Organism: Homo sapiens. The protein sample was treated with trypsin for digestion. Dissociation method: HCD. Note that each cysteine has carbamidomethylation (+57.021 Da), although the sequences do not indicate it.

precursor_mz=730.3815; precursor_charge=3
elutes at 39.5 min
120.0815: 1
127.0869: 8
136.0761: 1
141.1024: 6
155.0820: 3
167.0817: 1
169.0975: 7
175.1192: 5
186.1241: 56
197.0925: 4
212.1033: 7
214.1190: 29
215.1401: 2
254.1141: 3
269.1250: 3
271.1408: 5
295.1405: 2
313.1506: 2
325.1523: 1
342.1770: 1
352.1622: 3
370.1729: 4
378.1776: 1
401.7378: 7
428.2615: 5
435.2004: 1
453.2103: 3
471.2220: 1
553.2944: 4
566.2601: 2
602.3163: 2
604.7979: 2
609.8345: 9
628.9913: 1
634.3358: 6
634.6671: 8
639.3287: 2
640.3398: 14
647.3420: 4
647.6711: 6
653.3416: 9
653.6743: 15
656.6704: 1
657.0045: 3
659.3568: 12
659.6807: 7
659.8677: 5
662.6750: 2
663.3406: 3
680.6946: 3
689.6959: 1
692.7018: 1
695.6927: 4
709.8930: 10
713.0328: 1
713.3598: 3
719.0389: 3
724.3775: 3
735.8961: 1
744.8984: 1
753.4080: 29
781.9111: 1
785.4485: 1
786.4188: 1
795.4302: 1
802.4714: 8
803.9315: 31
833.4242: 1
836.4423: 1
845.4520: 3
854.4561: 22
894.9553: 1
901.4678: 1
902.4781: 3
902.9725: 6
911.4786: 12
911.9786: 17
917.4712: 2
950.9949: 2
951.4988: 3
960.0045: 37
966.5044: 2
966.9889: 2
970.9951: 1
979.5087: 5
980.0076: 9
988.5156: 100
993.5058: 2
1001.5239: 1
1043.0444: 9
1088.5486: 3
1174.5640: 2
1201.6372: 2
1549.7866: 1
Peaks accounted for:
- 175.1192: y1
- 428.2615: y4
- 802.4714: y7
- 401.7378: y7(2+)
- 553.2944: y10(2+)
- 609.8345: y11(2+)
- 709.8930: y13(2+)
- 753.4080: y14(2+)
- 803.9315: y15(2+)
- 854.4561: y16(2+)
- 911.4786: y17(2+)
- 960.0045: y18(2+)
- 640.3398: y18(3+)
- 988.5156: y19(2+)
- 214.1190: b2
- 271.1408: b3
- 785.4485: y7-17
- 1001.5239: y9-17
- 1088.5486: y10-17
- 1201.6372: y11-17
- 744.8984: y14-17(2+)
- 845.4520: y16-18(2+)
- 902.4781: y17-18(2+)
- 902.9725: y17-17(2+)
- 950.9949: y18-18(2+)
- 951.4988: y18-17(2+)
- 979.5087: y19-18(2+)
- 980.0076: y19-17(2+)
- 197.0925: b2-17
- 254.1141: b3-17
- 566.2601: b6-17
- 186.1241: a2
- 724.3775: prec-18(3+)
- 127.0869: int(GP-28)
- 155.0820: int(GP)
- 212.1033: int(PN)
- 269.1250: int(GPN)
- 295.1405: int(PNT-18)
- 313.1506: int(PNT)
- 370.1729: int(GPNT)
- 120.0815: imm(F)
- 911.9786: y17(2+) iso1
Best hit: NVGPNTTSTVISTDAFRPGVR
Confidence in the match: very strong
Chemical formula: C93H153N29O32; Calculated mass: 2188.1236 Da; Error: -0.4 ppm; Source protein: Oncostatin-M-specific receptor subunit beta (OSMR, Q99650); Residues the ladder does not order: N1-V2, T9-V10, S12-D14, A15-R17, P18-V20